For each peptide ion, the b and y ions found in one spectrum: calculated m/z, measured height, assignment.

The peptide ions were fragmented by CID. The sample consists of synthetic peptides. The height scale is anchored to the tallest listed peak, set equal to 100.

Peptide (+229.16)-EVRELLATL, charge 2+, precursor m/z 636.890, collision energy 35
233.150 (6) y2
359.213 (14) b1
372.216 (12) b4 2+
408.253 (2) y7 2+
417.271 (1) y4
428.758 (13) b5 2+
458.281 (9) b2
485.300 (25) b6 2+
520.819 (36) b7 2+
530.355 (11) y5
571.343 (100) b8 2+
614.382 (36) b3
743.425 (3) b4
815.499 (4) y7
856.509 (5) b5
914.567 (15) y8
969.593 (9) b6
1040.630 (16) b7
1141.678 (2) b8

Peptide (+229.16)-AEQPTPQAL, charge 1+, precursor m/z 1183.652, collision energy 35
428.250 (12) y4
430.250 (22) b2
558.308 (77) b3
626.351 (13) y6
655.361 (11) b4
754.409 (5) y7
756.409 (100) b5
853.462 (2) b6
883.452 (2) y8
981.520 (44) b7
1052.557 (75) b8

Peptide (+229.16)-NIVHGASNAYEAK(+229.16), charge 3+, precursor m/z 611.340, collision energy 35
344.213 (2) b1
347.216 (7) b4 2+
376.276 (38) y1
411.245 (14) b6 2+
447.313 (54) y2
454.761 (10) b7 2+
457.297 (4) b2
462.753 (3) y6 2+
506.269 (20) y7 2+
511.783 (20) b8 2+
547.301 (100) b9 2+
556.366 (17) b3
570.298 (7) y9 2+
576.355 (45) y3
628.833 (19) b10 2+
638.828 (6) y10 2+
688.362 (1) y11 2+
693.424 (59) b4
728.873 (15) b12 2+
739.419 (40) y4
744.904 (2) y12 2+
750.446 (3) b5
810.456 (11) y5
821.483 (5) b6
908.515 (1) b7
924.499 (5) y6
1011.531 (5) y7
1082.568 (1) y8
1139.589 (2) y9

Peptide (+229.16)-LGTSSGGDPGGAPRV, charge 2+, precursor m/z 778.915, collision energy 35
343.254 (1) b1
653.373 (100) y7
720.376 (1) b14 2+
904.457 (92) b8
1186.590 (2) b12
1214.576 (2) y14